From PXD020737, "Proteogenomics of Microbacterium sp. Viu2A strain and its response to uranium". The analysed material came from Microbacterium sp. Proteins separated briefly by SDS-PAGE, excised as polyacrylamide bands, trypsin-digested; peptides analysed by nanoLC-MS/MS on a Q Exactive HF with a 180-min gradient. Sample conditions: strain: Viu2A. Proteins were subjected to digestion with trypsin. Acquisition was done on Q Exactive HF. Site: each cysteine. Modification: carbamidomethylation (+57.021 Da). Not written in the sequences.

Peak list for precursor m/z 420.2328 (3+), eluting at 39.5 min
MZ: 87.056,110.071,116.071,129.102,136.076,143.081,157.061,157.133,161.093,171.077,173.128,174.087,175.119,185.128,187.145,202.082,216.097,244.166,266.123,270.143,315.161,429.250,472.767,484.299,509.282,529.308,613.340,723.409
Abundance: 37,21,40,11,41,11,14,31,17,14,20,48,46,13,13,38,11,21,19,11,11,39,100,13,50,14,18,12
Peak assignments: 472.77 y9++, 174.09 a2, 175.12 y1, 429.25 y8++, 202.08 b2, 87.06 a1, 613.34 y5-NH3, 529.31 y10++, 484.30 y4-NH3, 216.10 SGA internal, 315.16 b3
Suggested sequence: NSLSGAVEAVRR (probable, 90%)
Modifications: none
Elemental formula: C51H91N19O18
Share of listed intensity explained: 51%
Cleavages seen: 4 of 11
Order not fixed by the main ion series: N1-S2, G5-R11